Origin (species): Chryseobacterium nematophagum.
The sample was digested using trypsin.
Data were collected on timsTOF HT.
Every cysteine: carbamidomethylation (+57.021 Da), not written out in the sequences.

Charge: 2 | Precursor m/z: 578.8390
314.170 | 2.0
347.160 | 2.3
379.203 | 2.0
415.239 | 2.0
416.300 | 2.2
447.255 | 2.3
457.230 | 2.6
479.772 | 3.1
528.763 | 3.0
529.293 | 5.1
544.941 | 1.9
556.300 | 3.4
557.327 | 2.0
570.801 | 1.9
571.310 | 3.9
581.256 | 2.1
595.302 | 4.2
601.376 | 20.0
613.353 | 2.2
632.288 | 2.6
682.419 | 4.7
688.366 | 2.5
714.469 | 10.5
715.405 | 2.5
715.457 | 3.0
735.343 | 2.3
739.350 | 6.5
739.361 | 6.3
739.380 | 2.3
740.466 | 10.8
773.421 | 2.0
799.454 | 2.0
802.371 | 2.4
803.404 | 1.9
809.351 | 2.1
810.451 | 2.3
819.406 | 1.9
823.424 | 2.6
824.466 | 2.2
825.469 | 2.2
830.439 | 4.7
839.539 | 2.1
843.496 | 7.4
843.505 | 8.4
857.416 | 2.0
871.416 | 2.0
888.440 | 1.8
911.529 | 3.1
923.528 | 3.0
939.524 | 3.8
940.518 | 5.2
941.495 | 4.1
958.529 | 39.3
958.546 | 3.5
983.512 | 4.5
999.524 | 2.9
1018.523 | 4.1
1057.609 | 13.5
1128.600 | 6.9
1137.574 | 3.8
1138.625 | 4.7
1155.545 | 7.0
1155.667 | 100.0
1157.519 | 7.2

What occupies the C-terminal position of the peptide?
K, that is, lysine.

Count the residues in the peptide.
Length: 10 residues.

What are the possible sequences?
#1 VVDEINALRK | firm, 99%

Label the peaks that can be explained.
416.300 -> y3; 601.376 -> y5; 714.469 -> y6; 843.505 -> y7; 958.529 -> y8; 479.772 -> y8^2; 1057.609 -> y9; 314.170 -> b3; 556.300 -> b5; 940.518 -> y8-18; 941.495 -> y8-17; 457.230 -> int. VDEI

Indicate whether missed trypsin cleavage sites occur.
1 missed: after R9.